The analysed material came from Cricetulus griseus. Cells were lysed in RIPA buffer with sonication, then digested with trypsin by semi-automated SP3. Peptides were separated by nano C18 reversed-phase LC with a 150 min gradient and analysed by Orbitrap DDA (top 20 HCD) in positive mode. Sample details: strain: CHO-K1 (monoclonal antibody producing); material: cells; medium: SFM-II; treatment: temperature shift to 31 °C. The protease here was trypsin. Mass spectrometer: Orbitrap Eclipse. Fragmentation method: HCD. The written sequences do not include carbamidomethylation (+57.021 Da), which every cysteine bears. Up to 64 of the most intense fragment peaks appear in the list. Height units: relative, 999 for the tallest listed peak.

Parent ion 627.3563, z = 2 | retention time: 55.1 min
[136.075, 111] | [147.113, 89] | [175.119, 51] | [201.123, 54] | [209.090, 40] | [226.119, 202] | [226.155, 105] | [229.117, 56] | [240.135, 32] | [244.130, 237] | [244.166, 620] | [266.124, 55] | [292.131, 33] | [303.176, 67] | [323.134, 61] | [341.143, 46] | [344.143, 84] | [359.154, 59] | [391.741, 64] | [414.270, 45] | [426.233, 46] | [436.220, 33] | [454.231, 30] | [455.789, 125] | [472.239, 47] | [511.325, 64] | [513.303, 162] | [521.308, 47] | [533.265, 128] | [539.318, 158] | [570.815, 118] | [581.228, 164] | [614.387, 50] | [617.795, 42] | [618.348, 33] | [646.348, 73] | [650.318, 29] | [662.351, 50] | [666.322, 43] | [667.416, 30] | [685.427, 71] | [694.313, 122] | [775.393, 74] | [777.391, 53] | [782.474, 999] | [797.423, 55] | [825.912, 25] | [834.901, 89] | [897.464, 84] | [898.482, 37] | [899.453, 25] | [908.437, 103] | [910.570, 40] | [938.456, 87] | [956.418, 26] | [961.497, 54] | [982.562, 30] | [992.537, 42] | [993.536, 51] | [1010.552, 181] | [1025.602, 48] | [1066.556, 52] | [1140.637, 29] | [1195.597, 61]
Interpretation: LDDKPASLGLPK 0.99
Modified residues: none
Bond coverage: 10 of 11
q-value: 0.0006
Observed mass: 1252.698 Da
Order taken from the database: S7-L8
Interpreted peaks: 782.474: y8; 244.166: y2; 244.130: internal DK; 1010.552: b10; 513.303: y10++; 539.318: internal PASLGL; 455.789: y9++; 570.815: y11++; 226.155: y2-H2O; 147.113: y1; 897.464: b9; 344.143: b3; 685.427: y7; 391.741: y8++; 359.154: internal DDK; 229.117: b2; 201.123: a2; 993.536: b10-NH3; 614.387: y6; 1025.602: y10; 472.239: b4; 426.233: internal PASLG; 414.270: y4; 992.537: b10-H2O; 910.570: y9; 618.348: precursor-H2O++; 667.416: y7-H2O; 454.231: b4-H2O; 982.562: a10; 1140.637: y11
Likely also present: HQEGEIFDTEKEKYEITEQR, 4+, precursor 628.05. Ions: 175.119: y1; 266.124: b2; 303.176: y2; 533.265: y4; 581.228: b5; 646.348: y5; 694.313: b6; 775.393: y6; 938.456: y7; 1066.556: y8; 1195.597: y9